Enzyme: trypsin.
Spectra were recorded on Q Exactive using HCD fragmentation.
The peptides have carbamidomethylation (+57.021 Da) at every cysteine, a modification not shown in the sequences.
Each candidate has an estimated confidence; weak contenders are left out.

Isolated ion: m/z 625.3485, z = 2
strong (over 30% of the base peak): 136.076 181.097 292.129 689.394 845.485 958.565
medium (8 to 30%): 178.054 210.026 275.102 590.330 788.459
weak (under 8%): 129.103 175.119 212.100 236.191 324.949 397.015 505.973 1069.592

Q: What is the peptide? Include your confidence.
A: YQLGVVTSAGVR
Match probability: 0.99
Also possible: none in contention

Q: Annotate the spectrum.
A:
ion	m/z
y10	958.565
Imm-Y	136.076
b2	292.129
y9	845.485
y7	689.394
y6	590.330
b2-17	275.102
y8	788.459
y11-17	1069.592
y1	175.119

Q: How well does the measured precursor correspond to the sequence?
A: The error is -0.2 ppm, given a calculated m/z of 625.3486.

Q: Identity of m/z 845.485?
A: Ion: y9. m/z: 845.485. Corresponds to the last 9 residues (GVVTSAGVR), charge 1+.

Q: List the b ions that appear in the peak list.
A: b2.

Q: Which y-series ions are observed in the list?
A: y1, y6, y7, y8, y9 and y10.